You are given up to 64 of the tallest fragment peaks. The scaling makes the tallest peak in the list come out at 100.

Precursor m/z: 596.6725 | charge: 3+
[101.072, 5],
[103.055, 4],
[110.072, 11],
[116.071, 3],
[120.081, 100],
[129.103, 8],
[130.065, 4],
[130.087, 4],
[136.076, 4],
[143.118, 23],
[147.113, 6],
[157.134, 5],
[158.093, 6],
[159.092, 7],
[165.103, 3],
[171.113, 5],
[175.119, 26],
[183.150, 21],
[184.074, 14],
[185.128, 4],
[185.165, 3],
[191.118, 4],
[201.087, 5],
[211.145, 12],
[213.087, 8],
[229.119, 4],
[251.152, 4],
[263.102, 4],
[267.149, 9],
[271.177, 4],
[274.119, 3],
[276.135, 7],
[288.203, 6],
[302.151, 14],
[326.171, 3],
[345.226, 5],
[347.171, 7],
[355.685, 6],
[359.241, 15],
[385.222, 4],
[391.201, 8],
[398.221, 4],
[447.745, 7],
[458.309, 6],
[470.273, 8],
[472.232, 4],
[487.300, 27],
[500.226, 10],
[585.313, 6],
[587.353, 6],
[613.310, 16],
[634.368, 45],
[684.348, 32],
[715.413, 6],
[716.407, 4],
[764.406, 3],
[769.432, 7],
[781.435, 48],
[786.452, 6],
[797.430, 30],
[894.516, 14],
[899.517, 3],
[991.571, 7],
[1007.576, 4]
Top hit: SQFHLALPLFFQALR
Confidence: 0.99
Mods: none
Molecular formula: C87H130N22O19
Precursor mass error: +4.1 ppm
Backbone bonds with an ion: 11 of 14
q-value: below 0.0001
Precursor neutral mass: 1786.996 Da
Peak annotations:
175.119 y(1) +R
288.203 y(2) +L
359.241 y(3) +A
487.300 y(4) +Q
634.368 y(5) +F
781.435 y(6) +F
894.516 y(7) +L
991.571 y(8) +P
500.226 b(4)
613.310 b(5) +L
684.348 b(6) +A
797.430 b(7) +L
447.745 b(8)^2+ +P
1007.576 b(9) +L
158.093 y(1)-17
271.177 y(2)-17
470.273 y(4)-17
764.406 y(6)-17
472.232 a(4)
585.313 a(5)
769.432 a(7)
157.134 internal LA-28
183.150 internal LP-28
185.128 internal LA
211.145 internal LP
251.152 internal HL
276.135 internal QF
347.171 internal FQA
398.221 internal FHL
101.072 imm Q
110.072 imm H
120.081 imm F

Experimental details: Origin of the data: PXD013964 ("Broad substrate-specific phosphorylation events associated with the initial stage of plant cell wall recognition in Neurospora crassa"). Material from Neurospora crassa was analysed. Recorded for this sample: strain: FGSC 2489; genotype: wild type; medium: Vogel's salts, pre-grown on 2% sucrose; treatment: D-galacturonic acid + L-rhamnose; dose: 1 mM each; time: 2 minute. Proteolytic enzyme: trypsin. Data acquired on Q Exactive.